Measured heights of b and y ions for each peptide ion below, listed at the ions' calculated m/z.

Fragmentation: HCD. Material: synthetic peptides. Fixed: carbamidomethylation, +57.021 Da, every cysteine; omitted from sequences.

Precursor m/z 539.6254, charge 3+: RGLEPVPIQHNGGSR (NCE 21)
175.119 | 4 y1
277.158 | 5 b5²⁺
314.152 | 13 y6²⁺
326.692 | 6 b6²⁺
375.219 | 21 b7²⁺
376.194 | 4 y4
378.181 | 10 y7²⁺
456.257 | 11 b4
483.249 | 100 y9²⁺
490.237 | 24 y5
495.790 | 3 b9²⁺
553.309 | 10 b5
564.320 | 25 b10²⁺
581.310 | 10 y11²⁺
621.341 | 6 b11²⁺
627.296 | 42 y6
652.378 | 70 b6
755.354 | 23 y7
862.515 | 12 b8
965.491 | 20 y9
990.573 | 10 b9

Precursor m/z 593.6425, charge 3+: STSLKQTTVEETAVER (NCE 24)
175.119 | 9 y1
189.087 | 21 b2
237.637 | 1 y4²⁺
288.161 | 7 y5²⁺
304.162 | 21 y2
352.682 | 2 y6²⁺
373.706 | 2 b7²⁺
389.203 | 2 b4
403.230 | 46 y3
417.204 | 9 y7²⁺
424.230 | 13 b8²⁺
466.738 | 13 y8²⁺
473.764 | 8 b9²⁺
474.267 | 62 y4
538.285 | 19 b10²⁺
567.786 | 2 y10²⁺
575.315 | 69 y5
602.806 | 16 b11²⁺
645.357 | 7 b6
653.330 | 11 b12²⁺
695.862 | 12 y12²⁺
704.357 | 68 y6
746.404 | 10 b7
752.404 | 7 y13²⁺
795.920 | 48 y14²⁺
833.400 | 100 y7
847.452 | 44 b8
932.468 | 22 y8
946.520 | 33 b9
1033.516 | 2 y9
1075.563 | 10 b10

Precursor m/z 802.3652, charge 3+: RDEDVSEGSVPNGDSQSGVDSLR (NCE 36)
175.119 | 18 y1
375.235 | 60 y3
401.178 | 7 b3
490.262 | 17 y4
516.205 | 46 b4
615.273 | 36 b5
646.352 | 25 y6
666.313 | 36 y13²⁺
702.305 | 22 b6
733.384 | 46 y7
831.348 | 20 b7
861.442 | 16 y8
888.369 | 28 b8
948.474 | 61 y9
975.401 | 62 b9
1063.501 | 8 y10
1074.470 | 50 b10
1120.523 | 34 y11
1234.566 | 30 y12
1331.619 | 100 y13

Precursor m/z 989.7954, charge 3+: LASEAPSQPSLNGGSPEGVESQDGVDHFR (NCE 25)
175.119 | 15 y1
185.128 | 27 b2
272.160 | 14 b3
401.203 | 24 b4
459.246 | 21 y3
472.240 | 39 b5
569.293 | 7 b6
574.273 | 8 y4
595.265 | 8 y10²⁺
673.342 | 7 y5
730.363 | 28 y6
784.384 | 32 b8
786.358 | 35 y14²⁺
829.874 | 6 y15²⁺
845.390 | 9 y7
886.895 | 7 y17²⁺
943.917 | 11 y18²⁺
968.468 | 6 b10
973.449 | 25 y8
1060.481 | 12 y9
1092.501 | 100 y21²⁺
1189.523 | 8 y10
1200.047 | 9 y23²⁺
1248.573 | 80 y24²⁺
1284.091 | 16 y25²⁺
1345.613 | 8 y12

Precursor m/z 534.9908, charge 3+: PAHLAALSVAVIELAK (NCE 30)
147.113 | 13 y1
169.097 | 7 b2
306.156 | 7 b3
331.234 | 8 y3
337.703 | 11 b7²⁺
381.219 | 16 b8²⁺
460.277 | 21 y4
490.277 | 14 b5
561.314 | 32 b6
573.361 | 41 y5
672.429 | 51 y6
674.398 | 28 b7
743.466 | 100 y7
761.430 | 43 b8
860.499 | 8 b9
929.567 | 15 y9
931.536 | 12 b10

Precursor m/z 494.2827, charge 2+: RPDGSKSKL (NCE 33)
132.102 | 14 y1
254.161 | 5 b2
260.197 | 25 y2
347.229 | 11 y3
364.688 | 8 b7²⁺
369.188 | 24 b3
428.735 | 100 b8²⁺
513.242 | 6 b5
619.377 | 4 y6
641.337 | 58 b6
728.369 | 29 b7
734.404 | 4 y7
831.457 | 5 y8

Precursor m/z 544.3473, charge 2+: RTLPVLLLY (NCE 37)
182.081 | 18 y1
234.650 | 4 b4²⁺
258.156 | 1 b2
284.184 | 1 b5²⁺
295.165 | 14 y2
340.726 | 2 b6²⁺
371.240 | 5 b3
397.268 | 1 b7²⁺
468.293 | 1 b4
567.361 | 42 b5
680.445 | 100 b6
793.529 | 65 b7
906.614 | 7 b8

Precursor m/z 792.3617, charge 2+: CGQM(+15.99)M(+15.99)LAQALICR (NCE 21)
175.119 | 23 y1
335.150 | 100 y2
346.118 | 23 b3
448.234 | 84 y3
493.153 | 18 b4
561.318 | 52 y4
619.806 | 14 y10²⁺
632.355 | 65 y5
640.189 | 17 b5
683.836 | 40 y11²⁺
753.273 | 27 b6
824.310 | 39 b7
831.451 | 79 y7
944.535 | 34 y8
952.369 | 29 b8
1023.406 | 38 b9
1091.570 | 26 y9
1136.490 | 44 b10
1238.605 | 21 y10
1249.574 | 43 b11
1409.604 | 11 b12

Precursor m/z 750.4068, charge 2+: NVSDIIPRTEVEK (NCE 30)
147.113 | 19 y1
214.119 | 60 b2
276.155 | 13 y2
301.151 | 9 b3
375.224 | 8 y3
416.178 | 34 b4
486.280 | 1 y8²⁺
529.262 | 28 b5
542.822 | 11 y9²⁺
600.335 | 3 y10²⁺
605.314 | 3 y5
642.346 | 8 b6
643.851 | 48 y11²⁺
693.385 | 16 y12²⁺
761.415 | 4 y6
858.468 | 99 y7
971.552 | 43 y8
1084.636 | 26 y9
1125.590 | 13 b10
1199.663 | 26 y10
1224.658 | 15 b11
1286.695 | 100 y11
1353.701 | 17 b12

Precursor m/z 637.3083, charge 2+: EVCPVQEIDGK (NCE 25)
147.113 | 2 y1
204.134 | 11 y2
229.118 | 10 b2
319.161 | 11 y3
389.149 | 16 b3
394.711 | 1 y7²⁺
432.245 | 6 y4
443.237 | 24 y8²⁺
523.253 | 68 y9²⁺
561.288 | 13 y5
585.270 | 1 b5
689.346 | 16 y6
713.329 | 1 b6
788.415 | 8 y7
842.371 | 4 b7
885.468 | 100 y8
1045.498 | 23 y9

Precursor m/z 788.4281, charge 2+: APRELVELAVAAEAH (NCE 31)
156.077 | 100 y1
169.097 | 5 b2
227.114 | 32 y2
325.198 | 2 b3
427.194 | 3 y4
454.764 | 6 b8²⁺
490.282 | 16 b9²⁺
498.231 | 10 y5
539.816 | 15 b10²⁺
567.325 | 2 b5
575.335 | 11 b11²⁺
597.299 | 3 y6
610.854 | 4 b12²⁺
666.393 | 2 b6
668.336 | 1 y7
675.375 | 3 b13²⁺
704.383 | 2 y13²⁺
752.910 | 1 y14²⁺
781.420 | 2 y8
795.436 | 5 b7
908.520 | 4 b8
910.463 | 1 y9
979.557 | 11 b9
1078.625 | 11 b10
1149.663 | 8 b11
1220.700 | 7 b12
1349.742 | 20 b13
1420.779 | 22 b14

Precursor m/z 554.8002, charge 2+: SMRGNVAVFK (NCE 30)
147.113 | 40 y1
219.080 | 1 b2
294.181 | 67 y2
323.160 | 4 b6²⁺
358.679 | 11 b7²⁺
375.181 | 3 b3
393.250 | 9 y3
464.287 | 4 y4
645.314 | 12 b6
716.351 | 51 b7
734.420 | 3 y7
815.419 | 100 b8
962.488 | 36 b9

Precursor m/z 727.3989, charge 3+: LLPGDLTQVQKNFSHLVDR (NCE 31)
175.119 | 50 y1
227.175 | 25 b2
320.182 | 4 y5²⁺
389.214 | 5 y3
502.298 | 6 y4
558.301 | 6 y9²⁺
622.331 | 5 y10²⁺
639.357 | 14 y5
726.389 | 20 y6
786.418 | 35 y13²⁺
838.467 | 4 b8
842.960 | 14 y14²⁺
873.458 | 6 y7
900.474 | 14 y15²⁺
928.984 | 29 y16²⁺
977.511 | 100 y17²⁺
987.501 | 16 y8
1115.596 | 6 y9
1243.654 | 13 y10

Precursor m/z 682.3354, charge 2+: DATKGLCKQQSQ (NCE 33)
147.076 | 74 y1
187.071 | 54 b2
234.108 | 83 y2
288.119 | 29 b3
362.167 | 21 y3
416.214 | 7 b4
473.235 | 29 b5
490.226 | 10 y4
501.755 | 17 b9²⁺
538.779 | 58 y9²⁺
565.785 | 27 b10²⁺
586.320 | 41 b6
589.303 | 49 y10²⁺
609.301 | 38 b11²⁺
618.321 | 46 y5
624.822 | 37 y11²⁺
746.350 | 23 b7
778.351 | 58 y6
874.445 | 28 b8
891.435 | 25 y7
948.457 | 100 y8
1002.504 | 18 b9
1076.552 | 17 y9
1130.562 | 18 b10
1217.594 | 8 b11